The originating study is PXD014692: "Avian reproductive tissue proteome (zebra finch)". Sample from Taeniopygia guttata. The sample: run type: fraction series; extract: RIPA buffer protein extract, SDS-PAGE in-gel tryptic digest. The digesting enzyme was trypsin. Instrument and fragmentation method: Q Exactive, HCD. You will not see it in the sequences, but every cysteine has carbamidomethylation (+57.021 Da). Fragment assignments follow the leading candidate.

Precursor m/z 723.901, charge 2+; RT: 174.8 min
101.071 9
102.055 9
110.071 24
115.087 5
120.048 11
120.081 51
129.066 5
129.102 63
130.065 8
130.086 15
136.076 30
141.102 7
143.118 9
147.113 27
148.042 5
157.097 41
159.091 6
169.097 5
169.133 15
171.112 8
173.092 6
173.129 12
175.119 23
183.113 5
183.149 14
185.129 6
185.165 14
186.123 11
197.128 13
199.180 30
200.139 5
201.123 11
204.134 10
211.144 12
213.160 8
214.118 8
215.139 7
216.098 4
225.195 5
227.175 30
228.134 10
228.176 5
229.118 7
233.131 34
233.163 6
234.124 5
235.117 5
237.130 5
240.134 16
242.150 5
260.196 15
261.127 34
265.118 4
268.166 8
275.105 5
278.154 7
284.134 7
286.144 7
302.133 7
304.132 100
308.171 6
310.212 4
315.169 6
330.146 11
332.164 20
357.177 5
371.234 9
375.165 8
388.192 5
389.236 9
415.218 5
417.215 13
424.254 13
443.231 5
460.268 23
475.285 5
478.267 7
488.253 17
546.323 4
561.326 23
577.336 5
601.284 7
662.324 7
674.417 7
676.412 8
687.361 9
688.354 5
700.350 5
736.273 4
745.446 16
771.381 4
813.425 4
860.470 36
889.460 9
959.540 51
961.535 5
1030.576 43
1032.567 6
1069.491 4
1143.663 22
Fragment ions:
147.113: y1
260.196: y2
389.236: y3
561.326: y5
745.446: y7
860.470: y8
959.540: y9
1030.576: y10
1143.663: y11
157.097: b2
304.132: b3
417.215: b4
488.253: b5
130.086: y1-NH3
240.134: b3-CH4SO
424.254: b5-CH4SO
129.102: a2
302.133: int TAE
332.164: int M[+15.9949]LA
357.177: int AVDA
415.218: int ITAE
102.055: imm(E)
Call: GVM[+15.9949]LAVDAITAELK (prob. 0.99)
Share of listed intensity explained: 42%
Protein's organism: Taeniopygia guttata
Neutral mass: 1445.787 Da
Order not fixed by the main ion series: G1-V2, A8-I9, T10-A11